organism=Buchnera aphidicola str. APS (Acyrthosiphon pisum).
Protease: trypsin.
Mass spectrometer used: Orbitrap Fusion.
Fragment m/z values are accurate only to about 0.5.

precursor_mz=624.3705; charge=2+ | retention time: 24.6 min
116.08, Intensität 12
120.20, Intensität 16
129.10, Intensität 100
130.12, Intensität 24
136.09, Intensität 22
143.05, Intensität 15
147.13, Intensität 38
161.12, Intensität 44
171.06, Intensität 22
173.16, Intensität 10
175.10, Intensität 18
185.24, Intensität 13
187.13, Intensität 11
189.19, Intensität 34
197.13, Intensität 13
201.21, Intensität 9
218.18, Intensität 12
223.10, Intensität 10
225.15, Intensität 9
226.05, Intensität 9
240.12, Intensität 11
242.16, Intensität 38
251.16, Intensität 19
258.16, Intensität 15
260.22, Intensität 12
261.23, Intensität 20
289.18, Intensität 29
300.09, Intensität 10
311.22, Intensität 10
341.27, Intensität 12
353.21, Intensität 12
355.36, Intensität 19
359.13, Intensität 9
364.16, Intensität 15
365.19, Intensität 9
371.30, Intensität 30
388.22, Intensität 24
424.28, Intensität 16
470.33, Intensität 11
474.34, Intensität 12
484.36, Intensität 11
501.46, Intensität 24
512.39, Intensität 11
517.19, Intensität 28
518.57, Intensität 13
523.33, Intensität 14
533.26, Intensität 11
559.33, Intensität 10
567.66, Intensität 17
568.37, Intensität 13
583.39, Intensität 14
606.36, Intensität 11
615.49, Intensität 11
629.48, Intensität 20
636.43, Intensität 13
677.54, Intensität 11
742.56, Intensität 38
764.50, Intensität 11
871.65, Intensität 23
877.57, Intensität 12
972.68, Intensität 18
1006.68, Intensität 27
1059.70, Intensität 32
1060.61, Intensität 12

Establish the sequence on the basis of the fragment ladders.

Charge 2+ and m/z 624.3705 put the neutral mass of the precursor at 1246.726 Da.

y ladder, read from the C-terminal end, beginning with water plus a proton (19.018):
y1 147.13: +128.11 = K/Q
y2 261.23: +114.10 = N
y3 424.28: +163.05 = Y
y4 523.33: +99.05 = V
y5 636.43: +113.10 = L/I
y6 764.50: +128.07 = K/Q
y7 877.57: +113.07 = L/I
y8 1006.68: +129.11 = E
The last y ion falls 241.05 short of MH+, which corresponds to a gap (could be K/Q + L/I, in either order)

Here is the b series, read from the N-terminus and starting from a proton (1.007):
b2 242.16: +241.15 = a gap (could be K/Q + L/I, in either order)
b3 371.30: +129.14 = E
b4 484.36: +113.06 = L/I

That gives [241.15 Da]EL(K/Q)LVYN(K/Q); these steps do not settle the rest. Any L could be I.

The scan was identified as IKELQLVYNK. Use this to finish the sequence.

- IK: calculated 241.179, observed 241.15
Whole peptide: calculated 1246.729 Da, measured 1246.726.

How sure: 99%
Peak annotations: y1 at 147.13, y2 at 261.23, y3 at 424.28, y4 at 523.33, y5 at 636.43, y6 at 764.50, y7 at 877.57, y8 at 1006.68, b2 at 242.16, b3 at 371.30, b4 at 484.36, y1-H2O at 129.10, b2-NH3 at 225.15, b3-H2O at 353.21, precursor-H2O 2+ at 615.49, imm(Y) at 136.09